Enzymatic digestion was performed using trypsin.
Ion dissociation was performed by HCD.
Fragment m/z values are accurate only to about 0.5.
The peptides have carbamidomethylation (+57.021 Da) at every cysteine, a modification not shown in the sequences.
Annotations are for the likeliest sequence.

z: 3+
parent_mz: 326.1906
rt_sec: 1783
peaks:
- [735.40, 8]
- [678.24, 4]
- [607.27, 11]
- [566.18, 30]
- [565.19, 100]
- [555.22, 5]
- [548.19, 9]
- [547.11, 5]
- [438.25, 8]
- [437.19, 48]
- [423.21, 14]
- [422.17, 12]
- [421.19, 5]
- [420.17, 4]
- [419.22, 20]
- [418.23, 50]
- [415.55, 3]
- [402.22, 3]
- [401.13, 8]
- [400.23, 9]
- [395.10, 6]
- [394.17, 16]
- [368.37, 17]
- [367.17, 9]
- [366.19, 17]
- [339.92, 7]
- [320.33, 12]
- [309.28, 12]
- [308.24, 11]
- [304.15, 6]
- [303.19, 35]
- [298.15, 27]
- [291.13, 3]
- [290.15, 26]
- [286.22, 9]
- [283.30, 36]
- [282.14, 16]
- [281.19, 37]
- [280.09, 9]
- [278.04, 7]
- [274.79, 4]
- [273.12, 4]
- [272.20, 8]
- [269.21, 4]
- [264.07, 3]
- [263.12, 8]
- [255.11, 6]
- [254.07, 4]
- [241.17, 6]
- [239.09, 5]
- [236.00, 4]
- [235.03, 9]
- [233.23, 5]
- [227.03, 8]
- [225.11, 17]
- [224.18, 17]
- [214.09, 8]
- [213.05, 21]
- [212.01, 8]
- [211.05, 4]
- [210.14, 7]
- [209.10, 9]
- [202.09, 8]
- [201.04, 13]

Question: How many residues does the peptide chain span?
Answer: 8 residues.

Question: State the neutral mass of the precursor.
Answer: It is 975.550 Da, since (m/z − 1.00728) × 3 gives that value.

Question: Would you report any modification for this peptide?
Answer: None.

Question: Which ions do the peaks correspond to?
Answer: {"303.19": "y2", "418.23": "y3", "565.19": "y4", "283.30": "y4 2+", "678.24": "y5", "339.92": "y5 2+", "735.40": "y6", "368.37": "y6 2+", "280.09": "b5 2+", "286.22": "y2-NH3", "400.23": "y3-H2O", "224.18": "b2-H2O", "225.11": "b2-NH3", "281.19": "b3-H2O", "320.33": "precursor-H2O 3+", "566.18": "y4 13C"}

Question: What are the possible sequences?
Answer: {"QLGIFDRK": "99%"}